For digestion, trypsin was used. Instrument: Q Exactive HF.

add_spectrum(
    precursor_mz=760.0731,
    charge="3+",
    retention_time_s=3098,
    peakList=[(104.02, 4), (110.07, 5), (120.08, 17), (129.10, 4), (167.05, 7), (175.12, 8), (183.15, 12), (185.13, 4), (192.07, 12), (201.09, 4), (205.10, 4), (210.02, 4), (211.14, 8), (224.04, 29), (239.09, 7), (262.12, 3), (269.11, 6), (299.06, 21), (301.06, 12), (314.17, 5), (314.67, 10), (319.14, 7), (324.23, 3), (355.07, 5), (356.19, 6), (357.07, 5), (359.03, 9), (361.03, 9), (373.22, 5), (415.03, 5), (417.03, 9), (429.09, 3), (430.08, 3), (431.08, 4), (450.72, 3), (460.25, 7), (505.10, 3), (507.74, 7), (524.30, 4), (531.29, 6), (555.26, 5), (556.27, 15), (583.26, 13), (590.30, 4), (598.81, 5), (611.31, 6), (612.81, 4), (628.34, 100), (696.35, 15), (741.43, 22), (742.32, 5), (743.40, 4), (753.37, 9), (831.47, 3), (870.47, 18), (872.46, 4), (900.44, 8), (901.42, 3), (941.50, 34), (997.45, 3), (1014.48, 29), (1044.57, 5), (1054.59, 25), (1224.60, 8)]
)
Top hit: MHSNIIGFNPLLAELPASPTR (very likely)
PTMs: none
Calculated monoisotopic mass: 2277.1940 Da
Precursor mass error: +1.5 ppm
Bond coverage: 16 of 20
Measured neutral mass: 2277.197 Da
Order not shown by the fragments: M1-H2, S3-I5, P19-T20
Assignments:
110.07,imm. H
120.08,imm. F
175.12,y1
183.15,int. PL-CO
185.13,int. LA
201.09,int. AE
205.10,int. GF
211.14,int. PL
262.12,int. FN
269.11,b2
314.17,int. LAE
314.67,y6^2+
319.14,int. GFN
324.23,int. PLL
356.19,y3-NH3
373.22,y3
450.72,b8^2+
460.25,y4
507.74,b9^2+
524.30,int. PLLAE
531.29,y5
556.27,b10^2+
583.26,b5
611.31,y6-NH3
612.81,b11^2+
628.34,y6
696.35,b6
741.43,y7
753.37,b7
870.47,y8
900.44,b8
941.50,y9
997.45,b9-NH3
1014.48,b9
1054.59,y10
1224.60,b11